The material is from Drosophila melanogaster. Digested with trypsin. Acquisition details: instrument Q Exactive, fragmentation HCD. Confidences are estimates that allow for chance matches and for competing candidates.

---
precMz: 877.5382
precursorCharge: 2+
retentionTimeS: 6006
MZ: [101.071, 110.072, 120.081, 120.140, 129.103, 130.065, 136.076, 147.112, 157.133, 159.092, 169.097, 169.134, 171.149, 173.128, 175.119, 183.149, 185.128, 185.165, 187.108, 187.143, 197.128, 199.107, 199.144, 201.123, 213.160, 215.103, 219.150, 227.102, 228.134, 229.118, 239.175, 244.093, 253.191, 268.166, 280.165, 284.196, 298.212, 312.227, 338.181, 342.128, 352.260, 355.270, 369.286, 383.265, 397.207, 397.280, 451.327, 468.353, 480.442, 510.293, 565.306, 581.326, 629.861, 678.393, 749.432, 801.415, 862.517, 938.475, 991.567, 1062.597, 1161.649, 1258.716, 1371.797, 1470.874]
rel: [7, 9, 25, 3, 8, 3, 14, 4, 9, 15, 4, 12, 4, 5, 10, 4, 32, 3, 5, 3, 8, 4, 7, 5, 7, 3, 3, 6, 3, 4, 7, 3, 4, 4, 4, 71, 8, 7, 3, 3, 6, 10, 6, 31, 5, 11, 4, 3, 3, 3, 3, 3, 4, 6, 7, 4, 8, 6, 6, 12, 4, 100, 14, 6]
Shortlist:
- ALVVLPVAELALQVYR	0.90
Mods: none
Calculated monoisotopic mass: 1753.0502 Da
Error: +6.6 ppm
Intensity explained: 71%
Bonds covered: 13 of 15
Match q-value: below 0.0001
From protein: Probable ATP-dependent RNA helicase Dbp73D (Dbp73D, P26802)
Neutral mass: 1753.062 Da
Explained peaks:
101.071  imm(Q)
136.076  imm(Y)
157.133  a2
169.134  internal-PV-CO
171.149  internal-VV-CO
175.119  y1
185.128  b2
185.165  internal-LV-CO
197.128  internal-PV
199.144  internal-VV
213.160  internal-LV
228.134  internal-QV
268.166  internal-PVA
284.196  b3
298.212  internal-LAL
312.227  internal-LVV
338.181  y2
355.270  a4
383.265  b4
397.207  internal-PVAE
510.293  internal-PVAEL
565.306  y4
581.326  y10^2+
629.861  y11^2+
678.393  y5
749.432  y6
862.517  y7
991.567  y8
1062.597  y9
1161.649  y10
1258.716  y11
1371.797  y12
1470.874  y13